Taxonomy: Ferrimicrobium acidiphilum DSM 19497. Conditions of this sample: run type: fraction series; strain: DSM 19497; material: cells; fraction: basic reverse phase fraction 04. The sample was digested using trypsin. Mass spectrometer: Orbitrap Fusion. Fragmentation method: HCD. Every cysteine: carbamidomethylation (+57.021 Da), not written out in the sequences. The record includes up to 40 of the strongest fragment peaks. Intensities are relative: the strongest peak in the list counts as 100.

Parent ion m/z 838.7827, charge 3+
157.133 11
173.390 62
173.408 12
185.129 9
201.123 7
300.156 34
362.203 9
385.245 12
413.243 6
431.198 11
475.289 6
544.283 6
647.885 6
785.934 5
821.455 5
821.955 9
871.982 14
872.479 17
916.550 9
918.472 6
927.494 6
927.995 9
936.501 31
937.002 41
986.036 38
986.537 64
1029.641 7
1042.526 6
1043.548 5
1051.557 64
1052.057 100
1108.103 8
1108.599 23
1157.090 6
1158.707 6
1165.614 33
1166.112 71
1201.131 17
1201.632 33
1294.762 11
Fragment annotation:
y4 362.203
y5 +I 475.289
y9 916.550
y10 +I 1029.641
y12 +HQ 1294.762
y12++ 647.885
y14++ +FE 785.934
y15++ +A 821.455
y16++ +T 871.982
y17++ +E 936.501
y18++ +V 986.036
y19++ +M 1051.557
y20++ +I 1108.103
y21++ +D 1165.614
y22++ +A 1201.131
b2 +IA 185.129
b3 +D 300.156
b4 +I 413.243
b5 +M 544.283
y17-H2O++ 927.494
y17-NH3++ 927.995
y21-NH3++ 1157.090
a2 157.133
a4 385.245
int ADIM 431.198
y15++ 13C 821.955
y16++ 13C 872.479
y17++ 13C 937.002
y18++ 13C 986.537
y19++ 13C 1052.057
y21++ 13C 1166.112
y22++ 13C 1201.632
Top hit: IADIMVETAFEHQITQIVIGASK
Confidence in the match: near certain, 99%
PTMs: none
Formula: C112H184N28O35S
Theoretical neutral mass: 2513.3200 Da
Bonds covered: 14 of 22
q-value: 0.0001
Protein's organism: Ferrimicrobium acidiphilum
Observed mass: 2513.326 Da
Order taken from the database: F10-E11, H12-Q13, T15-V18, G20-K23